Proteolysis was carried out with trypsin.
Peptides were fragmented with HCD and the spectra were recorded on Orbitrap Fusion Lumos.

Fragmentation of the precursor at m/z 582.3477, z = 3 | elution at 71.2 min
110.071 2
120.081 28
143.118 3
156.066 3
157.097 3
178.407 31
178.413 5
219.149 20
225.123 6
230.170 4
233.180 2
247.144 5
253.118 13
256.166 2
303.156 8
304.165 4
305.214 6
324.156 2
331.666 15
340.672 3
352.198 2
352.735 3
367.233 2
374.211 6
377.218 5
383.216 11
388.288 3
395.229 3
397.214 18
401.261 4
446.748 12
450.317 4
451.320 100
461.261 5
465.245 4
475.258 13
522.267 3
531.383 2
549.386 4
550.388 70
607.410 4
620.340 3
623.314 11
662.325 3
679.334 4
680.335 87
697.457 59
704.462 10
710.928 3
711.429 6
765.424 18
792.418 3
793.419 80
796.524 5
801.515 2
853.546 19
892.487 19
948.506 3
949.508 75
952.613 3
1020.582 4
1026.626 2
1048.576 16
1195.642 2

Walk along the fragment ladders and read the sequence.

For precursor m/z 582.3477 and charge 3+: neutral mass 1744.021 Da.

Here is the y series, read from the C-terminus and starting from water plus a proton (19.018):
y1 451.320: +432.302 = K(+304.21)
y2 550.388: +99.068 = V
y3 697.457: +147.069 = F
y4 796.524: +99.067 = V
y5 853.546: +57.022 = G
y6 952.613: +99.067 = V
What is left from the last y ion to MH+: 792.42 = a gap of unknown composition

Reading from the N-terminal end, the b series starts at a proton (1.007):
b1 465.245: +464.238 = C(+57.02) with the terminal +304.21
b2 522.267: +57.022 = G
b3 623.314: +101.047 = T
b4 680.335: +57.021 = G
b5 793.419: +113.084 = L/I
b6 892.487: +99.068 = V
b7 949.508: +57.021 = G
b8 1048.576: +99.068 = V
b9 1195.642: +147.066 = F
From the end of the b ladder to the whole peptide (MH+, less water): 531.38 = a gap consistent with K(+304.21) + V

The match is [+304.2071]-C[+57.0215]GTGIVGVFVK[+304.2071] (calculated mass 1744.020 Da). Telling L from I takes more than these masses.

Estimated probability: 0.99
Fragment assignments: 451.320 [y1]; 550.388 [y2]; 697.457 [y3]; 796.524 [y4]; 853.546 [y5]; 952.613 [y6]; 465.245 [b1]; 522.267 [b2]; 623.314 [b3]; 680.335 [b4]; 793.419 [b5]; 892.487 [b6]; 949.508 [b7]; 1048.576 [b8]; 1195.642 [b9]; 662.325 [b4-H2O]; 765.424 [a5]; 1020.582 [a8]; 157.097 [internal VG]; 219.149 [internal VF-CO]; 247.144 [internal VF]; 256.166 [internal VGV]; 304.165 [internal GVF]; 120.081 [imm F]; 305.214 [whole tag]